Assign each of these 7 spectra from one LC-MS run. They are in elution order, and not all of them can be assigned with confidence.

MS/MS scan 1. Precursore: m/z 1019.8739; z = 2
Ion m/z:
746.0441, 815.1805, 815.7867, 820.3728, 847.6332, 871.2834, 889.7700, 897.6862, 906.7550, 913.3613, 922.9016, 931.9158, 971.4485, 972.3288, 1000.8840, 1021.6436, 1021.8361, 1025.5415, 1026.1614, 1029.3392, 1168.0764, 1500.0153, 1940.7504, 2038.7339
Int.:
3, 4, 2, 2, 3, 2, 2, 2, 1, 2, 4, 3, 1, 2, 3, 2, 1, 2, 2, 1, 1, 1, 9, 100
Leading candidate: DDY[Phospho]PSRGYS[Phospho]DRDGYGR, 0.20; alternatively DDY[Phospho]PS[Phospho]RGYSDRDGYGR, 0.05; alternatively DDYPS[Phospho]RGY[Phospho]SDRDGYGR, 0.05; alternatively DDYPS[Phospho]RGYSDRDGY[Phospho]GR, 0.05; alternatively none of these, 0.65
Ion assignments (first sequence): 820.3728 [y7-H2O], 871.2834 [b7], 913.3613 [y15-H3PO4++], 2038.7339 [precursor]

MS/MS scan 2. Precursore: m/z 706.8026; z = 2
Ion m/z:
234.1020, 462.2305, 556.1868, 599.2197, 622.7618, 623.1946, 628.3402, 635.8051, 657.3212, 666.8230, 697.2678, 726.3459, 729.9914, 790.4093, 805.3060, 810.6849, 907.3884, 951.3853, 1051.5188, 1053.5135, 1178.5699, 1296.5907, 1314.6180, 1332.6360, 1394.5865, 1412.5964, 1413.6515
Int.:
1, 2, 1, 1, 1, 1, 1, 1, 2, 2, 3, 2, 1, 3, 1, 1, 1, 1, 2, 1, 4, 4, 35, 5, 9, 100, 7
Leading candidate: HGS[Phospho]FNTVQASER, 0.90
Formula: C55H86N19O23P
Calculated monoisotopic mass: 1411.5882 Da
Error: +1.8 ppm
Ion assignments: 462.2305 [y4], 623.1946 [b5], 790.4093 [y7], 805.3060 [b7-H2O], 951.3853 [b8], 1051.5188 [y9], 1412.5964 [precursor]

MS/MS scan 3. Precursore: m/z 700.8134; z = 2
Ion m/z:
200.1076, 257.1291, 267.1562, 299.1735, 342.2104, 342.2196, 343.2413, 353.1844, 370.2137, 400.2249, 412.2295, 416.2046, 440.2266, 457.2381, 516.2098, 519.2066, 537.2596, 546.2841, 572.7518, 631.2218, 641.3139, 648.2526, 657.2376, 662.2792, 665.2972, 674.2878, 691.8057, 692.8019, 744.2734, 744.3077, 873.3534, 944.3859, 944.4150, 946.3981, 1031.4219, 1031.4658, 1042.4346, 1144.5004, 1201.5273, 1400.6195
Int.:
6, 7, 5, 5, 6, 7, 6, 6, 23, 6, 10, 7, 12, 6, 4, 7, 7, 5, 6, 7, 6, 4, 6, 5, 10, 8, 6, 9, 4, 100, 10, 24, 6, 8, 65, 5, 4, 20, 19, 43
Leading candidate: AQGISAEPQTY[Phospho]R, 0.99
Formula: C56H90N17O23P
Calculated monoisotopic mass: 1399.6133 Da
Error: -0.8 ppm
Ion assignments: 257.1291 [b3], 299.1735 [int(QGI)], 353.1844 [b4-NH3], 370.2137 [b4], 457.2381 [b5], 516.2098 [y8++], 519.2066 [y3], 572.7518 [y9++], 665.2972 [y11++], 691.8057 [precursor-H2O++], 744.3077 [y5], 873.3534 [y6], 944.3859 [y7], 1031.4219 [y8], 1144.5004 [y9], 1201.5273 [y10], 1400.6195 [precursor]

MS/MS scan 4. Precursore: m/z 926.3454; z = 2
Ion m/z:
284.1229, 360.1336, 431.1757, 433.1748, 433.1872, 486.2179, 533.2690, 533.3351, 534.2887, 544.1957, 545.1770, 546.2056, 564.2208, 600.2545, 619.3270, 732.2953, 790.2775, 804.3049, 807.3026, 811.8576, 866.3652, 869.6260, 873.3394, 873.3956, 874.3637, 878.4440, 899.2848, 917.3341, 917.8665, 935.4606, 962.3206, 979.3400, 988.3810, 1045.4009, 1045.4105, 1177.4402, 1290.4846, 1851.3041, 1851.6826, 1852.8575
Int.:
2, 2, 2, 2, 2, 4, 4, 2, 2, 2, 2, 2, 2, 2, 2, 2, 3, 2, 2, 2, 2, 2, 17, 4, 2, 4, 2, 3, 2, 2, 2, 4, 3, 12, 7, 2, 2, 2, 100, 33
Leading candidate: MGGGGAMNMGDPY[Phospho]GSGGQK, 0.90
Formula: C70H111N22O29PS3
Calculated monoisotopic mass: 1850.6787 Da
Error: -1.3 ppm
Ion assignments: 360.1336 [b5], 431.1757 [b6], 533.2690 [y6], 544.1957 [b7-H2O], 790.2775 [b9-NH3], 807.3026 [b9], 873.3394 [y8], 917.3341 [precursor-H2O++], 962.3206 [b11-NH3], 979.3400 [b11], 988.3810 [y9], 1045.4009 [y10], 1290.4846 [y12], 1851.6826 [precursor]

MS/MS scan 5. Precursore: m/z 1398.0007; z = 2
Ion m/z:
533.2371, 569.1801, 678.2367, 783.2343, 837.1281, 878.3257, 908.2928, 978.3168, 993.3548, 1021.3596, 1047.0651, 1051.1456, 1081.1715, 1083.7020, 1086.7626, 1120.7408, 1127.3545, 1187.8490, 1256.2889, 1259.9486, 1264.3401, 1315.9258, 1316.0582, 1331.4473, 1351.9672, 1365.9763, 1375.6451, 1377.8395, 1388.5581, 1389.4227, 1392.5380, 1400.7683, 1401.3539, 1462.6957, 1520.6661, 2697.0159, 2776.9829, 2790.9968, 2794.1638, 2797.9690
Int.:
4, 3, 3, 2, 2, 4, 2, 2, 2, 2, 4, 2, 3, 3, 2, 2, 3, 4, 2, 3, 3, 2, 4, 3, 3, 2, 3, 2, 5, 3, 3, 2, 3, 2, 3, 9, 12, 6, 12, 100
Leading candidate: M[Oxidation]ESEGGADDS[Phospho]AEEGDLLDDDDNEDR, 0.90
Formula: C102H156N29O59PS
Calculated monoisotopic mass: 2793.9556 Da
Error: +11.2 ppm
Ion assignments: 533.2371 [y4], 678.2367 [b7], 878.3257 [y7], 908.2928 [b9], 993.3548 [y8], 1259.9486 [y23++]

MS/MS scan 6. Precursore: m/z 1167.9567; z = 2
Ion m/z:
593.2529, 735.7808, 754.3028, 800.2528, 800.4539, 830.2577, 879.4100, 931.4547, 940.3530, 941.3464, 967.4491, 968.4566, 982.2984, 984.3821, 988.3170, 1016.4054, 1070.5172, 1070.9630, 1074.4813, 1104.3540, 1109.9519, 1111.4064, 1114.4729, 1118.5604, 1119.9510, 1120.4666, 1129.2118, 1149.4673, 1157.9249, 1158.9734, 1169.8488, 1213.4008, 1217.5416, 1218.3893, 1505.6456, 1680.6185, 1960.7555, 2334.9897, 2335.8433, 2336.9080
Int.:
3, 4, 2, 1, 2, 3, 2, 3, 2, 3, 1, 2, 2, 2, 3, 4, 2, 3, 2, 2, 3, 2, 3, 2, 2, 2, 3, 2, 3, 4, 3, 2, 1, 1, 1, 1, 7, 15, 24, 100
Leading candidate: TSDAPY[Phospho]DSADDWSEHISSSGK, 0.90
Formula: C94H136N25O43P
Calculated monoisotopic mass: 2333.8961 Da
Error: +1.2 ppm
Ion assignments: 830.2577 [b7], 931.4547 [y9], 988.3170 [b9], 1016.4054 [y18++], 1218.3893 [b11], 1505.6456 [y14], 1960.7555 [y17]

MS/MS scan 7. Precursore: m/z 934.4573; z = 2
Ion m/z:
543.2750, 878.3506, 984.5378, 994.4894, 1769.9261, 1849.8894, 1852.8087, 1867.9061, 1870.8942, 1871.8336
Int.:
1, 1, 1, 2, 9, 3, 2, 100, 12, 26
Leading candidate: LENVSQLSLDKS[Phospho]PTEK, 0.50; alternatively LENVSQLSLDKSPT[Phospho]EK, 0.05; alternatively none of these, 0.45
Ion assignments (first sequence): 543.2750 [b5], 984.5378 [b9], 1867.9061 [precursor]

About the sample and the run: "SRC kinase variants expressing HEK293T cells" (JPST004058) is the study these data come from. The origin of the sample is Homo sapiens. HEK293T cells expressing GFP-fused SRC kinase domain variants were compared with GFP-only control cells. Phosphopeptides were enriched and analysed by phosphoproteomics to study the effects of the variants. Conditions of this sample: strain: HEK293T; material: cell lysate; extract: TiO2 phosphopeptide enrichment. Protease used: trypsin.